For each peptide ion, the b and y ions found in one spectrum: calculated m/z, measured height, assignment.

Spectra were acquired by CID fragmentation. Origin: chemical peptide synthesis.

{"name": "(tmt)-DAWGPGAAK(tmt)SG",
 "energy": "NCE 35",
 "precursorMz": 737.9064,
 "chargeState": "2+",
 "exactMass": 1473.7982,
 "ions": [[345.197, 43, "b1"], [408.742, 1, "y7++"], [416.234, 38, "b2"], [520.329, 18, "y3"], [530.293, 2, "y9++"], [565.811, 1, "y10++"], [591.366, 21, "y4"], [602.314, 55, "b3"], [656.874, 58, "b9++"], [659.335, 57, "b4"], [662.403, 12, "y5"], [700.390, 23, "b10++"], [719.425, 15, "y6"], [756.388, 3, "b5"], [813.409, 9, "b6"], [816.478, 73, "y7"], [873.499, 100, "y8"], [884.446, 17, "b7"], [955.484, 13, "b8"], [1059.578, 41, "y9"], [1130.616, 37, "y10"]]}

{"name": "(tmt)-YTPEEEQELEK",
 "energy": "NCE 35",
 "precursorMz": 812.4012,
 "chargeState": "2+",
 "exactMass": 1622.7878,
 "ions": [[276.155, 13, "y2"], [389.239, 17, "y3"], [393.234, 22, "b1"], [452.717, 4, "y7++"], [494.281, 61, "b2"], [517.238, 9, "y8++"], [518.282, 13, "y4"], [565.764, 9, "y9++"], [591.334, 9, "b3"], [646.341, 43, "y5"], [720.377, 74, "b4"], [775.383, 57, "y6"], [849.419, 83, "b5"], [904.426, 26, "y7"], [978.462, 91, "b6"], [1033.468, 9, "y8"], [1106.520, 48, "b7"], [1130.521, 30, "y9"], [1231.569, 39, "y10"], [1235.563, 100, "b8"], [1348.647, 57, "b9"], [1477.690, 57, "b10"]]}

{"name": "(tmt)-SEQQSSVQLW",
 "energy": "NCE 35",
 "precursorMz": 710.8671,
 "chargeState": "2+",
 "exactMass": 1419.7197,
 "ions": [[318.181, 30, "y2"], [446.245, 45, "b2"], [545.308, 20, "y4"], [574.303, 10, "b3"], [632.340, 15, "y5"], [789.394, 15, "b5"], [876.426, 25, "b6"], [975.494, 100, "b7"], [1103.553, 65, "b8"], [1104.532, 25, "y9"], [1216.637, 10, "b9"]]}

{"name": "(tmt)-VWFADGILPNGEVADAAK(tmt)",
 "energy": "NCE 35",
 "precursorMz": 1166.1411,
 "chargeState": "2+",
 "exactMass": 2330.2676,
 "ions": [[329.239, 2, "b1"], [376.276, 7, "y1"], [447.313, 5, "y2"], [515.318, 12, "b2"], [518.350, 31, "y3"], [633.377, 6, "y4"], [662.386, 14, "b3"], [704.414, 8, "y5"], [733.423, 11, "b4"], [803.482, 10, "y6"], [848.450, 99, "b5"], [905.472, 25, "b6"], [932.525, 2, "y7"], [989.547, 10, "y8"], [1002.025, 1, "y17++"], [1018.556, 62, "b7"], [1103.589, 7, "y9"], [1131.640, 80, "b8"], [1200.642, 100, "y10"], [1313.726, 41, "y11"], [1342.736, 3, "b10"], [1426.810, 4, "y12"], [1483.832, 67, "y13"], [1528.800, 4, "b12"], [1598.859, 9, "y14"], [1627.868, 3, "b13"], [1669.896, 8, "y15"], [1698.905, 3, "b14"], [1813.932, 12, "b15"], [1816.964, 7, "y16"], [1884.969, 2, "b16"], [1956.006, 3, "b17"]]}

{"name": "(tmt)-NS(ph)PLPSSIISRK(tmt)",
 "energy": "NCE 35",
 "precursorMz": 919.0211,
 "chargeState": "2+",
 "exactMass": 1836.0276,
 "ions": [[344.213, 20, "b1"], [376.276, 76, "y1"], [466.808, 2, "y6++"], [510.324, 4, "y7++"], [511.211, 23, "b2"], [532.377, 4, "y2"], [558.851, 9, "y8++"], [608.264, 1, "b3"], [615.393, 8, "y9++"], [619.409, 16, "y3"], [663.919, 35, "y10++"], [721.348, 30, "b4"], [731.387, 96, "b11++"], [732.493, 36, "y4"], [747.418, 26, "y11++"], [818.401, 18, "b5"], [845.577, 26, "y5"], [905.433, 9, "b6"], [932.609, 10, "y6"], [992.465, 5, "b7"], [1019.641, 4, "y7"], [1105.549, 3, "b8"], [1116.694, 50, "y8"], [1218.633, 8, "b9"], [1229.778, 2, "y9"], [1305.665, 5, "b10"], [1326.831, 100, "y10"], [1461.766, 12, "b11"], [1493.829, 14, "y11"]]}

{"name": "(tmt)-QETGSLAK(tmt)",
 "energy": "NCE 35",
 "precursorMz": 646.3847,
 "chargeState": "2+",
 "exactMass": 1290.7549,
 "ions": [[324.218, 2, "y4++"], [352.729, 2, "y5++"], [358.229, 55, "b1"], [376.276, 77, "y1"], [403.253, 6, "y6++"], [447.313, 55, "y2"], [487.271, 83, "b2"], [560.397, 47, "y3"], [588.319, 53, "b3"], [704.450, 66, "y5"], [732.373, 30, "b5"], [805.498, 100, "y6"], [845.457, 43, "b6"], [916.494, 66, "b7"], [934.541, 74, "y7"]]}

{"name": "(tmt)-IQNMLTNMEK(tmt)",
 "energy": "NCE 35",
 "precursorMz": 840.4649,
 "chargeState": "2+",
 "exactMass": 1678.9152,
 "ions": [[343.254, 27, "b1"], [376.276, 100, "y1"], [426.228, 7, "y5++"], [471.313, 20, "b2"], [505.318, 60, "y2"], [548.291, 3, "y7++"], [585.356, 30, "b3"], [605.312, 17, "y8++"], [636.359, 23, "y3"], [669.341, 20, "y9++"], [716.396, 67, "b4"], [750.402, 30, "y4"], [829.480, 23, "b5"], [851.449, 40, "y5"], [930.528, 23, "b6"], [964.534, 30, "y6"], [1044.571, 23, "b7"], [1095.574, 27, "y7"], [1175.611, 37, "b8"], [1209.617, 23, "y8"], [1304.654, 53, "b9"], [1337.675, 33, "y9"]]}

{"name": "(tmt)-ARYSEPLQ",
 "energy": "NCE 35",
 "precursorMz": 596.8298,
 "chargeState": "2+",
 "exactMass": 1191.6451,
 "ions": [[260.160, 5, "y2"], [301.207, 2, "b1"], [354.206, 7, "b4++"], [357.213, 19, "y3"], [418.727, 77, "b5++"], [457.308, 5, "b2"], [467.253, 44, "b6++"], [486.256, 1, "y4"], [523.795, 100, "b7++"], [573.288, 7, "y5"], [620.372, 2, "b3"], [707.404, 6, "b4"], [836.446, 43, "b5"], [892.452, 3, "y7"], [933.499, 2, "b6"], [1046.583, 37, "b7"]]}